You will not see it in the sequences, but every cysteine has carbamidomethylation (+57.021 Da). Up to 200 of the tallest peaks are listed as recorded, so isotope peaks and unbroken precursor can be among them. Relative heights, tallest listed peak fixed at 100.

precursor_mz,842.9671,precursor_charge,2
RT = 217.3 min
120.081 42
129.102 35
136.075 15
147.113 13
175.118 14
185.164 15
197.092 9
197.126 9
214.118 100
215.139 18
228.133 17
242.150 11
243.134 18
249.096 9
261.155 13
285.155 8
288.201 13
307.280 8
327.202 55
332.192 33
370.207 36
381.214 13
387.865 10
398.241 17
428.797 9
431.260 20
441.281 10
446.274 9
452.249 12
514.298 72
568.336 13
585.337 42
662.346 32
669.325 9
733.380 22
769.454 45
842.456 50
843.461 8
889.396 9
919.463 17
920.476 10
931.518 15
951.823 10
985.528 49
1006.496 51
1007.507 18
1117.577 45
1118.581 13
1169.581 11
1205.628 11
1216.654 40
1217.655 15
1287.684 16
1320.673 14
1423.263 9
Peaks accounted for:
mz,ion
147.11,y1 +K
261.16,y2 +N
332.19,y3 +A
431.26,y4 +V
931.52,y9
1117.58,y11 +DA
1216.65,y12 +V
1287.68,y13 +A
214.12,b2 +VN
327.20,b3 +L
398.24,b4 +A
568.34,b6 +AV
129.10,y1-H2O
985.53,y10-NH3
197.09,b2-NH3
381.21,b4-NH3
452.25,b5-NH3
197.13,int TI-H2O
215.14,int TI
228.13,int NL
242.15,int AAV
285.16,int VAN
370.21,int NLAA
1118.58,y11 M+1
1217.66,y12 M+1
Sequence: VNLAAVDATANTIVANK
Conf.: confident
Other candidates: n/a
Molecular formula: C72H125N21O25; Calculated mass: 1683.9155 Da; Source protein: protein disulfide-isomerase (TRIADDRAFT_50999, B3SA60); Stretches of unproven order: V1-N2, D7-A8, T9-I13

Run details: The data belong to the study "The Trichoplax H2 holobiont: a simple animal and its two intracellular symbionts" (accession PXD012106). Species sampled: Trichoplax sp. H2. Sample details: material: whole animals. Enzyme used for proteolysis: trypsin. Measured on Q Exactive (HCD).